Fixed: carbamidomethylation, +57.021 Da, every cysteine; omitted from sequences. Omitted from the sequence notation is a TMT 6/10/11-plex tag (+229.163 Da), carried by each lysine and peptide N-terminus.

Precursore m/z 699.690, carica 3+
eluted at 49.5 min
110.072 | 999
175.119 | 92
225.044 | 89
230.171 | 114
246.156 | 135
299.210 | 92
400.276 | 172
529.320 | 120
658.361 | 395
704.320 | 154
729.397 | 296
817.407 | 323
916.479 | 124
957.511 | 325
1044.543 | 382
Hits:
- GIEEAIDSHVIAEEEAR - very strong
Chemical formula: C86[13C]4H146N23[15N]O33
Cleavages seen: 11 of 16
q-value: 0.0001
From protein: MICOS complex subunit MIC60 (immt, Q6PFS4)
Residues: 549-565
Organism: Danio rerio
Neutral mass: 2096.048 Da
Residues the ladder does not order: G1-I2, I6-D7, A12-E15
Annotated peaks: 110.072: imm H, 175.119: y(1), 230.171: tag ion, 246.156: y(2), 400.276: b(2), 529.320: b(3), 658.361: b(4), 704.320: y(6), 729.397: b(5), 817.407: y(7), 916.479: y(8), 957.511: b(7), 1044.543: b(8)

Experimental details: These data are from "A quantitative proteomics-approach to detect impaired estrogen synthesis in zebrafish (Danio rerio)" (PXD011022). The sample analysed here came from Danio rerio. Experimental condition: material: liver; time: 21 days exposure. The proteins had been digested by trypsin. Data were collected on Q Exactive.